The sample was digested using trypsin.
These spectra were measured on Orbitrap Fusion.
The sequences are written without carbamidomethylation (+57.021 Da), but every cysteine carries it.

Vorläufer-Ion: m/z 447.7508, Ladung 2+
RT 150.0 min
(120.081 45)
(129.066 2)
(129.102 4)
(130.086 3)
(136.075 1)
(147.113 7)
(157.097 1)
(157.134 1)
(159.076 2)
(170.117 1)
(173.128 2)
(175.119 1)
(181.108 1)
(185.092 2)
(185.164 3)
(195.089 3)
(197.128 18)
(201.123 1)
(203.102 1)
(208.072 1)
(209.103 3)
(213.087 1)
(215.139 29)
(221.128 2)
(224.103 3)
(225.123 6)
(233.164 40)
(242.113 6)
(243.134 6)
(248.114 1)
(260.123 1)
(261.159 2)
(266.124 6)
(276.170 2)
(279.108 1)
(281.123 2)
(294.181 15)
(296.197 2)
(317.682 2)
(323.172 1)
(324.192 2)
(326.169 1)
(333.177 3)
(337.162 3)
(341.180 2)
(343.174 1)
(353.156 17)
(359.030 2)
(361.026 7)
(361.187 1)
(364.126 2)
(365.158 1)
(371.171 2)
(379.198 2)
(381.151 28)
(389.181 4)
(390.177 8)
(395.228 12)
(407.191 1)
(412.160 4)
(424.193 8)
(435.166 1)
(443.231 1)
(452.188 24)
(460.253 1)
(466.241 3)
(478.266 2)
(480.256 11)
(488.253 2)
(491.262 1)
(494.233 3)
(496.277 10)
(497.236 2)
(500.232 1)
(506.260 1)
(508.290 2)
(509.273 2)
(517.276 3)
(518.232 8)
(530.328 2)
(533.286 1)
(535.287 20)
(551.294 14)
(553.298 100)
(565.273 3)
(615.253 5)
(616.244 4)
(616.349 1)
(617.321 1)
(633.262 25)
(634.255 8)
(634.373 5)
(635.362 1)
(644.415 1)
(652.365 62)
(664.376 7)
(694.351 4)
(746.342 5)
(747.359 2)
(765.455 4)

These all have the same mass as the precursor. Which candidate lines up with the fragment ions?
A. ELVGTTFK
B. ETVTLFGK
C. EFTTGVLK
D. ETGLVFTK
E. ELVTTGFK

Final answer: A, ELVGTTFK. The b and y ions that match come to 8 for A, 2 for B, 2 for C, 3 for D and 6 for E.

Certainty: 99%
Matched peaks: 120.081 is immonium F, 129.102 is y1-H2O, 130.086 is y1-NH3, 147.113 is y1, 157.097 is int. VG, 159.076 is int. GT, 185.092 is int. TT-H2O, 203.102 is int. TT, 215.139 is a2, 225.123 is b2-H2O, 242.113 is int. GTT-H2O, 243.134 is b2, 260.123 is int. GTT, 276.170 is y2-H2O, 294.181 is y2, 317.682 is y6-H2O(2+), 324.192 is b3-H2O, 395.228 is y3, 407.191 is int. GTTF, 478.266 is y4-H2O, 496.277 is y4, 535.287 is y5-H2O, 553.298 is y5, 652.365 is y6, 765.455 is y7